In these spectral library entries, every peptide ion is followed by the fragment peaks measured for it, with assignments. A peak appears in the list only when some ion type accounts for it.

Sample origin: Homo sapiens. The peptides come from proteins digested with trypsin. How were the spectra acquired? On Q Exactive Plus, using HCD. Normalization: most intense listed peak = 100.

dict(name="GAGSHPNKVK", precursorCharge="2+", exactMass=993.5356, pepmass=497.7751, mz=[129.066, 129.103, 130.087, 145.061, 147.113, 186.088, 197.105, 212.103, 225.099, 228.171, 235.119, 243.145, 246.181, 264.109, 273.120, 282.120, 340.198, 361.720, 374.276, 382.183, 392.168, 410.179, 424.723, 433.746, 439.267, 469.265, 470.309, 488.321, 488.767, 568.346, 585.373, 722.434, 749.369, 820.441, 830.427, 848.440, 866.478], intensity=[33, 100, 63, 5, 66, 10, 5, 22, 13, 7, 6, 8, 22, 5, 5, 10, 46, 13, 10, 43, 31, 54, 10, 12, 45, 5, 18, 6, 6, 7, 82, 6, 27, 7, 18, 10, 13], ann=["b2", "y1-H2O", "y1-NH3", "internal GS", "y1", "b3", "internal SH-CO", "internal PN", "internal SH", "y2-H2O", "internal HP", "internal NK", "y2", "internal GSH-H2O", "b4", "internal GSH", "internal PNK", "y6^2", "y3", "a5", "b5-H2O", "b5", "b9^2", "y8^2", "internal PNKV", "y9^2", "y4-H2O", "y4", "parent-H2O^2", "y5-NH3", "y5", "y6", "b8", "a9", "b9-H2O", "b9", "y8"])
Reliability: 0.99

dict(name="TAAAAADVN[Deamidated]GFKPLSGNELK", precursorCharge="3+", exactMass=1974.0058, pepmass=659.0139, mz=[120.081, 129.103, 130.087, 143.082, 145.097, 147.113, 155.082, 173.092, 173.127, 183.149, 201.124, 211.144, 214.119, 226.119, 244.129, 258.109, 260.197, 276.172, 285.158, 297.156, 315.168, 329.147, 357.178, 368.196, 560.307, 595.337, 598.284, 647.336, 652.848, 702.383, 759.891, 795.418, 830.937, 840.461, 857.474, 866.455, 901.976, 985.572, 1189.660, 1304.691], intensity=[16, 57, 13, 34, 100, 21, 16, 95, 5, 9, 6, 5, 22, 11, 45, 24, 18, 4, 6, 7, 11, 12, 7, 5, 5, 5, 5, 10, 12, 12, 5, 10, 10, 5, 52, 7, 6, 9, 9, 15], ann=["imm. F", "y1-H2O", "y1-NH3", "internal AA", "a2", "y1", "b2-H2O", "b2", "internal LS-CO", "internal PL-CO", "internal LS", "internal PL", "internal AAA", "b3-H2O", "b3", "internal AAD", "y2", "internal FK", "internal AAAA", "b4-H2O", "b4", "internal AAAD", "internal NEL", "b5-H2O", "y5", "y11^2", "internal PLSGNE", "y6", "y12^2", "y13^2", "y14^2", "y15^2", "y16^2", "y8-NH3", "y8", "y17^2", "y18^2", "y9", "y11", "y12"])
Reliability: 0.99

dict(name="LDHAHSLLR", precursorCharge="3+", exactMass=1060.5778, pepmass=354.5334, mz=[158.092, 175.119, 201.124, 271.177, 288.204, 313.192, 324.132, 338.183, 401.288, 417.241, 488.320, 607.367, 625.379, 696.416], intensity=[26, 100, 16, 11, 30, 10, 24, 10, 16, 11, 54, 10, 49, 47], ann=["y1-NH3", "y1", "a2", "y2-NH3", "y2", "y5^2", "internal DHA", "a3", "y3", "y7^2", "y4", "y5-H2O", "y5", "y6"])
Reliability: 0.99

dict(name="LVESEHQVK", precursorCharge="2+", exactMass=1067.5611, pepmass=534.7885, mz=[129.103, 130.087, 147.113, 185.165, 201.124, 213.160, 228.135, 229.118, 246.181, 249.098, 266.125, 267.107, 354.139, 356.230, 357.213, 365.192, 374.241, 419.707, 428.711, 478.246, 482.200, 483.185, 511.300, 640.341, 727.375, 838.406, 856.417, 955.487], intensity=[55, 15, 21, 100, 10, 27, 3, 7, 5, 4, 13, 4, 3, 6, 7, 4, 8, 10, 3, 5, 11, 8, 13, 4, 18, 10, 30, 7], ann=["y1-H2O", "y1-NH3", "y1", "a2", "internal VE-CO", "b2", "internal QV", "internal VE", "y2", "internal EH-H2O", "internal HQ", "internal EH", "internal SEH", "y3-H2O", "y3-NH3", "internal HQV", "y3", "y7-H2O^2", "y7^2", "y8^2", "internal SEHQ", "internal ESEH", "y4", "y5", "y6", "y7-H2O", "y7", "y8"])
Reliability: 0.99